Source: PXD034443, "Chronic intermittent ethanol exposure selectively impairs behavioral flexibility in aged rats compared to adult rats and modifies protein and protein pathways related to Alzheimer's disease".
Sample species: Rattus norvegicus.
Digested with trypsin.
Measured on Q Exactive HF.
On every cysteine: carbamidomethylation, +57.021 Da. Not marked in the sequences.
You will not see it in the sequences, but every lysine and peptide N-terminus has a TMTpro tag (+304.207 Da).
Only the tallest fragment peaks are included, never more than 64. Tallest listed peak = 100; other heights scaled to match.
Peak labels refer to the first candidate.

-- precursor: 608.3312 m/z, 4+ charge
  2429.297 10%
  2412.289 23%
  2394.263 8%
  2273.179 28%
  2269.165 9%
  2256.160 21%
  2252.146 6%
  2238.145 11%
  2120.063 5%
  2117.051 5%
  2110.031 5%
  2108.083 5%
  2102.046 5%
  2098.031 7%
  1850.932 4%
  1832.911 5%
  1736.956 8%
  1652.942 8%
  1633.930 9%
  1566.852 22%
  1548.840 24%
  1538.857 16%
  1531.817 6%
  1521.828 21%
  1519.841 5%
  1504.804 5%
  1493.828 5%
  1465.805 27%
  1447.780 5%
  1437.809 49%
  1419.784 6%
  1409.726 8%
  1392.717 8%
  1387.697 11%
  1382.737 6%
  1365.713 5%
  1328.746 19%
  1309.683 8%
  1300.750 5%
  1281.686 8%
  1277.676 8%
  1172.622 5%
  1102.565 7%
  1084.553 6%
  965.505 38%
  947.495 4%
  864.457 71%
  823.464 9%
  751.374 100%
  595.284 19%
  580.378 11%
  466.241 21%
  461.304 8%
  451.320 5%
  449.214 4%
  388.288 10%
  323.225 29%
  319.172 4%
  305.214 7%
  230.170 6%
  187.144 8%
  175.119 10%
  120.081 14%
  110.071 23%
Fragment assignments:
175.119	y1 +R
319.172	y3 +GS
466.241	y4 +F
595.284	y5 +E
751.374	y7 +GV
864.457	y8 +I
965.505	y9 +T
1102.565	y10 +H
1328.746	b6
1465.805	b7 +H
1566.852	b8 +T
1736.956	b10 +IG
449.214	y4-NH3
947.495	y9-H2O
1084.553	y10-H2O
1548.840	b8-H2O
1300.750	a6
1437.809	a7
1538.857	a8
110.071	imm. H
120.081	imm. F
305.214	cleaved tag
Matches:
- FKQDSNHTIGVEFGSR, 99%
Monoisotopic mass: 2429.2949 Da; Precursor error: +0.3 ppm; Bonds covered: 9 of 15; Protein: Ras-related protein Rab-4B (Rab4b, P51146); Residues: 33-48